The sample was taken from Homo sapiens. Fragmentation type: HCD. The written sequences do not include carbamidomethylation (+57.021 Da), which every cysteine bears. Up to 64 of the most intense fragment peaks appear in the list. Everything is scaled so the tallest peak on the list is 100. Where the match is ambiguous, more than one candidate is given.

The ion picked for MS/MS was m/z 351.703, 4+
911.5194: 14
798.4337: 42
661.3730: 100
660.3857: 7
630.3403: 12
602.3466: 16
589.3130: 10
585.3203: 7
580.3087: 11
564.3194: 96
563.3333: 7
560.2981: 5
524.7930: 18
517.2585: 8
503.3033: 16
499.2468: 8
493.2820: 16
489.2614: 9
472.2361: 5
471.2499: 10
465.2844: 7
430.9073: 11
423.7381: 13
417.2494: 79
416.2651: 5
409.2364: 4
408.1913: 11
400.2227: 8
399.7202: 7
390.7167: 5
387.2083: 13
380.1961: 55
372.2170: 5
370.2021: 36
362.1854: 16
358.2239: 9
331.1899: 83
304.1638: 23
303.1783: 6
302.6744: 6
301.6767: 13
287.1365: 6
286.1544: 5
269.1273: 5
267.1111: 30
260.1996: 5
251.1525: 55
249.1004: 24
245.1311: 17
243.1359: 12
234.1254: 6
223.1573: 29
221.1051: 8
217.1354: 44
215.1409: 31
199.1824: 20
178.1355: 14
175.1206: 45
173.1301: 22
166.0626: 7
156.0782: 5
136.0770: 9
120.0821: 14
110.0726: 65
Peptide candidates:
  LLEHLHPFLQ[Deamidated]R (99%)
Modified residues: deamidation on Q10 | Elemental formula: C66H102N18O16 | Monoisotopic mass: 1402.7721 Da | Matched intensity: 77% | Stretches of unproven order: none
Matched peaks: y1+ = 175.1206, y2+ = 304.1638, y3+ = 417.2494, y4+ = 564.3194, y5+ = 661.3730, y5++ = 331.1899, y6+ = 798.4337, y6++ = 399.7202, y7+ = 911.5194, y8++ = 524.7930, y9++ = 589.3130, y10+++ = 430.9073, b4+ = 493.2820, b6++ = 372.2170, y2-H2O+ = 286.1544, y2-NH3+ = 287.1365, y3-NH3+ = 400.2227, y9-H2O++ = 580.3087, a2+ = 199.1824, a4+ = 465.2844, internal LE-CO = 215.1409, internal PF-CO = 217.1354, internal HL-CO = 223.1573, internal LE = 243.1359, internal PF = 245.1311, internal EH-H2O = 249.1004, internal HL = 251.1525, internal EH = 267.1111, internal LEH-H2O = 362.1854, internal LEH = 380.1961, internal EHLH = 517.2585, H immonium = 110.0726, F immonium = 120.0821